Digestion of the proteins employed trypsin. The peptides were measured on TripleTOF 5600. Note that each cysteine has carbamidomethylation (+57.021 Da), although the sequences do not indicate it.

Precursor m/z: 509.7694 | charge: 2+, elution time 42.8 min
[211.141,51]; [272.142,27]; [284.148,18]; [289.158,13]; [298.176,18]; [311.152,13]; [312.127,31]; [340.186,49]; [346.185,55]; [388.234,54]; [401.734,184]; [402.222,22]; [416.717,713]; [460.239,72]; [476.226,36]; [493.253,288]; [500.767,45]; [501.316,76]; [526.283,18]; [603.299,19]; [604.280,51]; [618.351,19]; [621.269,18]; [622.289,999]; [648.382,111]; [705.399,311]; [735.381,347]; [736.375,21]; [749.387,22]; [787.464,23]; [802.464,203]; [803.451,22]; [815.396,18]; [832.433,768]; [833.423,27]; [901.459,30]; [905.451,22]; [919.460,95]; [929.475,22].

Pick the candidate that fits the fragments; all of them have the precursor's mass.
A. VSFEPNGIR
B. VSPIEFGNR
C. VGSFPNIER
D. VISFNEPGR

B = VSPIEFGNR.

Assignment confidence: 99%
Annotated peaks: 289.16 y_2+, 298.18 SPI internal, 340.19 PIE internal, 346.19 y_3+, 416.72 y_7++, 460.24 y_8++, 476.23 y_4-NH3+, 493.25 y_4+, 500.77 precursor-H2O++, 526.28 b_5+, 604.28 y_5-H2O+, 622.29 y_5+, 735.38 y_6+, 815.40 y_7-NH3+, 832.43 y_7+, 901.46 y_8-H2O+, 919.46 y_8+